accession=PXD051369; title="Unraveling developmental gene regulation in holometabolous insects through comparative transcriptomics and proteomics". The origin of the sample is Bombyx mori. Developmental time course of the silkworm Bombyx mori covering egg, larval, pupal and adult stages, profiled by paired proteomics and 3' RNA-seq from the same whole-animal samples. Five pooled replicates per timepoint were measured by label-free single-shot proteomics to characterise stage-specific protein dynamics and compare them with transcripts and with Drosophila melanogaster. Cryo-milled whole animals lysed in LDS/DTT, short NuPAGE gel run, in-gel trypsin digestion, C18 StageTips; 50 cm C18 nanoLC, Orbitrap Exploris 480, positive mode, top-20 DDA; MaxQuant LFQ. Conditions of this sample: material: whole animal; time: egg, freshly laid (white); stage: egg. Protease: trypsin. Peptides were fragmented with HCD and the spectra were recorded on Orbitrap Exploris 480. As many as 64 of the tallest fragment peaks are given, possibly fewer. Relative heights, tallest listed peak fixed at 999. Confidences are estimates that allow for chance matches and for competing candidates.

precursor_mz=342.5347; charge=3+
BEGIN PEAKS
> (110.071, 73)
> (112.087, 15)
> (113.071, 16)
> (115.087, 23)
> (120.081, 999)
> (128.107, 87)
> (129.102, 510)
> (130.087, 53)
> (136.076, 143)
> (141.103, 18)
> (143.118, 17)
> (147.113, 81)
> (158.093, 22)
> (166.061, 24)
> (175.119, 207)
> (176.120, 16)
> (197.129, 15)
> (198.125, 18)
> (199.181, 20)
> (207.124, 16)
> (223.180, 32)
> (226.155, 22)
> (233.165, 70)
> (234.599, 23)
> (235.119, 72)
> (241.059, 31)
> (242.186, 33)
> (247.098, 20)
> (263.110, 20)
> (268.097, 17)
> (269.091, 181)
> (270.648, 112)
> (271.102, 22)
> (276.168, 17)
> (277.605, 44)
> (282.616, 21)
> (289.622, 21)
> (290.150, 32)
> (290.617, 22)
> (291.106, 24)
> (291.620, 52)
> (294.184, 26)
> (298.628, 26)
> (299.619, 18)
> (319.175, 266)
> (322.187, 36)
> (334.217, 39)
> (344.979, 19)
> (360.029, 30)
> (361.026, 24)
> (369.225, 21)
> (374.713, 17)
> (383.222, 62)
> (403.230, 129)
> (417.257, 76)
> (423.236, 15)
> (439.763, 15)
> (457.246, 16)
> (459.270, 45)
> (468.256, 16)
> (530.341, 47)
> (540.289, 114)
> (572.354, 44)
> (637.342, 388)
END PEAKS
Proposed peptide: FLKPHIDR
Confidence: firm
Mods: none
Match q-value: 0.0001
Species: Bombyx mori
Identified fragments: 110.071 -> immonium H, 112.087 -> immonium R-NH3, 120.081 -> immonium F, 158.093 -> y1-NH3, 175.119 -> y1, 176.120 -> y1 isotope, 207.124 -> int PH-CO, 226.155 -> int KP, 233.165 -> a2, 235.119 -> int PH, 242.186 -> int LK, 270.648 -> y4^2+, 290.150 -> y2, 319.175 -> y5^2+, 374.713 -> y6-NH3^2+, 383.222 -> y6^2+, 403.230 -> y3, 439.763 -> y7^2+, 540.289 -> y4, 637.342 -> y5